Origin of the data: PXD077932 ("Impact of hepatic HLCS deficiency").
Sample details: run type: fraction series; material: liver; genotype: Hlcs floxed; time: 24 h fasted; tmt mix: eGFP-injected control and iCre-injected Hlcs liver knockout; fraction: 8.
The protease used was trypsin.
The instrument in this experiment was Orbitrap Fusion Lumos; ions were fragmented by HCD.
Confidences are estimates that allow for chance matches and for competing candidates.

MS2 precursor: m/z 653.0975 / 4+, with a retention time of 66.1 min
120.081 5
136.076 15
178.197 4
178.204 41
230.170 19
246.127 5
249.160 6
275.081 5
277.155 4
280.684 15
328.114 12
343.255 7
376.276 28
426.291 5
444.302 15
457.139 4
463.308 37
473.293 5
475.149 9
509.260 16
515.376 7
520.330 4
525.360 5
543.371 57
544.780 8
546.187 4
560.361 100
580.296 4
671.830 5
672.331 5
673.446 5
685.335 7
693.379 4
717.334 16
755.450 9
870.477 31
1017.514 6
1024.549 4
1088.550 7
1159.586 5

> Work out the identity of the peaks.
136.076: Y immonium, 230.170: tag ion, 249.160: int. IY-CO, 275.081: int. NC(cam), 277.155: int. IY, 280.684: y3^2, 328.114: int. PDD, 343.255: b1, 376.276: y1, 426.291: b2-H2O, 444.302: b2, 463.308: y2, 475.149: int. PDDM(ox), 515.376: a3, 525.360: b3-H2O, 543.371: b3, 546.187: int. PDDM(ox)A, 560.361: y3, 673.446: y4, 755.450: b5, 870.477: b6, 1017.514: b7, 1024.549: b8-CH4SO, 1088.550: b8, 1159.586: b9

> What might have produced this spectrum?
(tmt)-LTVPDDM(ox)AANC(cam)IYLNIPSK(tmt) (confidence 99%)

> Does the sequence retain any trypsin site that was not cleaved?
No missed cleavages.

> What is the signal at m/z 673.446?
The signal at m/z 673.446 corresponds to y4, namely the last 4 residues (IPSK), charge 1+.